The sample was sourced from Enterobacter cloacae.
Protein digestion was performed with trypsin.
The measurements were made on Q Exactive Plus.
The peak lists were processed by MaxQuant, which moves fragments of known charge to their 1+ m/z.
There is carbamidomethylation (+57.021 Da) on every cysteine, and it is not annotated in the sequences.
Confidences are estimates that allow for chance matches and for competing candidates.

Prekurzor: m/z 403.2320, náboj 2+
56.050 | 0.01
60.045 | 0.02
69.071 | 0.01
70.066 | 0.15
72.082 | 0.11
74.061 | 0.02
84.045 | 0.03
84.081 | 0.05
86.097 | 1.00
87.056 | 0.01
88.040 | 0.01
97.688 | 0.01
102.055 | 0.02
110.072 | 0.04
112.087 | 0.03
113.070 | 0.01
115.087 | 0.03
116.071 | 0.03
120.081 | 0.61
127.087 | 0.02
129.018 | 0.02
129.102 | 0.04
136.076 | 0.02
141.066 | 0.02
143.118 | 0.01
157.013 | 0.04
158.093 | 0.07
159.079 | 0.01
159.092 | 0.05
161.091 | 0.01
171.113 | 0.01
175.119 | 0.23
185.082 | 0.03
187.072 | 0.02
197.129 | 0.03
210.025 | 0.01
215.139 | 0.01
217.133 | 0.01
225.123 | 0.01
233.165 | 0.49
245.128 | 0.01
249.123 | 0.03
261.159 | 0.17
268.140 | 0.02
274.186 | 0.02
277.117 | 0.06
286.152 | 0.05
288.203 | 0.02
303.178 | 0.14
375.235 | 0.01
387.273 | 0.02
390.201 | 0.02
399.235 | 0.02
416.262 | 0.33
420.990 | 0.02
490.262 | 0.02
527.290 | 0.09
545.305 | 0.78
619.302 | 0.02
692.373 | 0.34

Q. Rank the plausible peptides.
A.
1) LFELGAR: firm

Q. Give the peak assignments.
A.
  175.119 y1
  303.178 y3
  416.262 y4
  545.305 y5
  692.373 y6
  261.159 b2
  390.201 b3
  158.093 y1-NH3
  286.152 y3-NH3
  399.235 y4-NH3
  527.290 y5-H2O
  233.165 a2
  143.118 int. LG-CO
  171.113 int. LG
  249.123 int. FE-CO
  277.117 int. FE
  84.045 Imm-E-H2O
  86.097 Imm-L/I
  102.055 Imm-E
  112.087 Imm-R-NH3
  120.081 Imm-F

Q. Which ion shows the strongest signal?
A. The ion Imm-L/I accounts for m/z 86.097: the immonium ion of leucine or isoleucine.